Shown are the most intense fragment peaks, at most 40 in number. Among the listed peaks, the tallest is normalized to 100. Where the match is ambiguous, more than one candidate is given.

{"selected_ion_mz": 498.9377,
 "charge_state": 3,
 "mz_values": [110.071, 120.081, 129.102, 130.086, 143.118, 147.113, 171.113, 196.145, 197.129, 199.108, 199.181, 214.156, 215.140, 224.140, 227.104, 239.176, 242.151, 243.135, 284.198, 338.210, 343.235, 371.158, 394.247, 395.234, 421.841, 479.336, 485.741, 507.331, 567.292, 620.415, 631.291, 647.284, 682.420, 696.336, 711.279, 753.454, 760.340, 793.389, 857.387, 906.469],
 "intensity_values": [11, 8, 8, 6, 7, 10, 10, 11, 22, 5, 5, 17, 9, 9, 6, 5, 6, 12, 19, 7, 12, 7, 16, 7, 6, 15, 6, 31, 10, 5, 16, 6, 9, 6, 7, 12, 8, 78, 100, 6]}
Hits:
  QLLGLLPEHM[+15.9949]AEK, probability 99%
Modifications: oxidation on M10
Monoisotopic mass: 1493.7912 Da
Share of listed intensity explained: 75%
Bond coverage: 6 of 12
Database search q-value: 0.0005
From protein: Transmembrane protein 201 (TMEM201, Q5SNT2)
Protein's organism: Homo sapiens
Peak identities: 147.113 is y1, 631.291 is y5, 760.340 is y6, 857.387 is y7, 485.741 is y8++, 242.151 is b2, 129.102 is y1-H2O, 130.086 is y1-NH3, 567.292 is y5-CH4SO, 696.336 is y6-CH4SO, 793.389 is y7-CH4SO, 906.469 is y8-CH4SO, 224.140 is b2-H2O, 338.210 is b3-NH3, 394.247 is b4-H2O, 395.234 is b4-NH3, 507.331 is b5-H2O, 620.415 is b6-H2O, 214.156 is a2, 143.118 is int. LG-CO, 171.113 is int. LG, 199.108 is int. PE-CO, 227.104 is int. PE, 284.198 is int. LLG, 711.279 is int. PEHM[+15.9949]AE, 110.071 is imm. H

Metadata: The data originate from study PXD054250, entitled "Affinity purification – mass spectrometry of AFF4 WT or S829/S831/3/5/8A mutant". The sample is from Homo sapiens. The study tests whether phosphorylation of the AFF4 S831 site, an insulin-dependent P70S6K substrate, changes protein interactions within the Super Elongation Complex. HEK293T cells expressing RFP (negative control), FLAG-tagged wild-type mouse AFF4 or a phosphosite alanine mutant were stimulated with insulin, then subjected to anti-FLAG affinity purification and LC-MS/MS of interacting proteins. The sample: strain: HEK293T; material: cells; treatment: insulin; dose: 100 nM; time: 30 min; extract: anti-FLAG immunoprecipitation. The enzyme used for digestion was trypsin. Recorded on Orbitrap Fusion Lumos. Fragment peaks have been charge-reduced to 1+ wherever their charge could be determined.